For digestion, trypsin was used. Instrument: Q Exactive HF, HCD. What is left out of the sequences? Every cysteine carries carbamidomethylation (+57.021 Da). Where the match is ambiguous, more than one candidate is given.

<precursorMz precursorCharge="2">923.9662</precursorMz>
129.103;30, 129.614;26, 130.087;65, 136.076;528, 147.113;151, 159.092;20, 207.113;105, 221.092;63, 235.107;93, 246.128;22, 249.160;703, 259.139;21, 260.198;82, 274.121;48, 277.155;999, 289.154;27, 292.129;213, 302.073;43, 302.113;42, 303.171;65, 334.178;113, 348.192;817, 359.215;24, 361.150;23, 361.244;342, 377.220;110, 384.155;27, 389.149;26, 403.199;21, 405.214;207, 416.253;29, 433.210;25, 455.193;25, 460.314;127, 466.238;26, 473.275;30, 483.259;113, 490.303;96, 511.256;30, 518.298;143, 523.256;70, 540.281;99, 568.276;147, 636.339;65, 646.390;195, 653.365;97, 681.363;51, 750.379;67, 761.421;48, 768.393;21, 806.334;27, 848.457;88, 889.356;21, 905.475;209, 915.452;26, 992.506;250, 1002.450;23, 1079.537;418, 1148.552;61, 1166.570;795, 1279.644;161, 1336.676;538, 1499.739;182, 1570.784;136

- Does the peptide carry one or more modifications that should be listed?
  No modifications to list.

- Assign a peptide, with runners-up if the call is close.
  YLAYGLSSSGSDWVTIK
Estimated confidence: almost certain

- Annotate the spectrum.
  277.16,b2
348.19,b3
1166.57,y11
249.16,a2
1336.68,y13
136.08,Y immonium
1079.54,y10
361.24,y3
992.51,y9
292.13,int(AYG)
905.48,y8
405.21,int(LAYG)
646.39,y5
1499.74,y14
1279.64,y12
147.11,y1
568.28,b5
1570.78,y15
460.31,y4
334.18,int(YGL)
483.26,a4
207.11,int(AY-CO)
540.28,a5
653.37,a6
235.11,int(AY)
848.46,y7
260.20,y2
750.38,y14²⁺
130.09,y1-NH3
221.09,int(YG)
1148.55,y11-H2O
681.36,b6
761.42,y6
274.12,int(DW-CO)
302.11,int(DW)
129.10,y1-H2O
511.26,b4
915.45,prec-NH3²⁺
768.39,b7
159.09,W immonium

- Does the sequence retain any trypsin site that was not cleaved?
  None.